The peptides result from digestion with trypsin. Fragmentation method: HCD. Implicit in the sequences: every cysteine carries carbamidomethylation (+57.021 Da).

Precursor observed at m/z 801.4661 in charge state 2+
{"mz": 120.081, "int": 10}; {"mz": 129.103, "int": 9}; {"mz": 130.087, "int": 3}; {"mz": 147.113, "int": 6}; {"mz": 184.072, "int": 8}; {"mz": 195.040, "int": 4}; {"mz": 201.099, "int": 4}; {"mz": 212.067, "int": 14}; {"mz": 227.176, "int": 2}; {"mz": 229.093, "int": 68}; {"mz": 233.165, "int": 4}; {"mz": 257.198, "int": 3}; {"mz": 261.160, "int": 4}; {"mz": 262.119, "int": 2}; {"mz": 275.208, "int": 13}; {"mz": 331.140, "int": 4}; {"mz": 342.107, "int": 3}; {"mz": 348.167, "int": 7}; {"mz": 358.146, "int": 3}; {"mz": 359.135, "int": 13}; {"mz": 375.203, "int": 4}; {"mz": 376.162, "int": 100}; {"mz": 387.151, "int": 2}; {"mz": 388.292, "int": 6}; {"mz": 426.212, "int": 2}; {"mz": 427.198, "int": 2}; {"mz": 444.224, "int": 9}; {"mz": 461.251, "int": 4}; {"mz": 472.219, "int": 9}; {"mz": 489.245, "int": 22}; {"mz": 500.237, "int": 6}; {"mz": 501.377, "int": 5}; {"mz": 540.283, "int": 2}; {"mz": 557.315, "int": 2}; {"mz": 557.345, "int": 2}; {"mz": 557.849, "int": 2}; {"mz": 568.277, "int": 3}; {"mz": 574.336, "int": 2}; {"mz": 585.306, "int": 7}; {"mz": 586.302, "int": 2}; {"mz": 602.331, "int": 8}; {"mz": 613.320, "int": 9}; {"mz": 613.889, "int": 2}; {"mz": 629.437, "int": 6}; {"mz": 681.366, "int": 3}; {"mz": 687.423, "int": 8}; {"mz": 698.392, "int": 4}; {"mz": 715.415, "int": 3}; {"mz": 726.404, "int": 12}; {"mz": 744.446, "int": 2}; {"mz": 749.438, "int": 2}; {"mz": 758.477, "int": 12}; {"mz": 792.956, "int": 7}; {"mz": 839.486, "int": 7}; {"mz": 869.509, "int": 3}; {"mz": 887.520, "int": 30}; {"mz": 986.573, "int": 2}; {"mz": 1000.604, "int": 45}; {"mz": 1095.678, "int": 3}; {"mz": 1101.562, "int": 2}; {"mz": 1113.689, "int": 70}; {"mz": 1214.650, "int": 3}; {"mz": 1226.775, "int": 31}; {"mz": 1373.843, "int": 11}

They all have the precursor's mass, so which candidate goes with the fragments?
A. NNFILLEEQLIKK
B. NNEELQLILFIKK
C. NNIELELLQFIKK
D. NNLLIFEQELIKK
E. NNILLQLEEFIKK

A, which is NNFILLEEQLIKK.

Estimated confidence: 0.99
Fragment ions: imm. F at 120.081; y1-H2O at 129.103; y1-NH3 at 130.087; y1 at 147.113; a2 at 201.099; b2-NH3 at 212.067; int IL at 227.176; b2 at 229.093; int FI-CO at 233.165; y2-H2O at 257.198; int FI at 261.160; int NF at 262.119; y2 at 275.208; a3 at 348.167; b3-NH3 at 359.135; int NFI at 375.203; b3 at 376.162; int EEQ at 387.151; y3 at 388.292; a4 at 461.251; b4-NH3 at 472.219; b4 at 489.245; int LEEQ at 500.237; y4 at 501.377; y9²⁺ at 557.345; y9²⁺+i at 557.849; a5 at 574.336; b5-NH3 at 585.306; b5 at 602.331; y10²⁺ at 613.889; y5 at 629.437; y11²⁺ at 687.423; b6-NH3 at 698.392; b6 at 715.415; y12²⁺ at 744.446; y6 at 758.477; p-NH3²⁺ at 792.956; y7-H2O at 869.509; y7 at 887.520; y8 at 1000.604; y9-H2O at 1095.678; b9 at 1101.562; y9 at 1113.689; b10 at 1214.650; y10 at 1226.775; y11 at 1373.843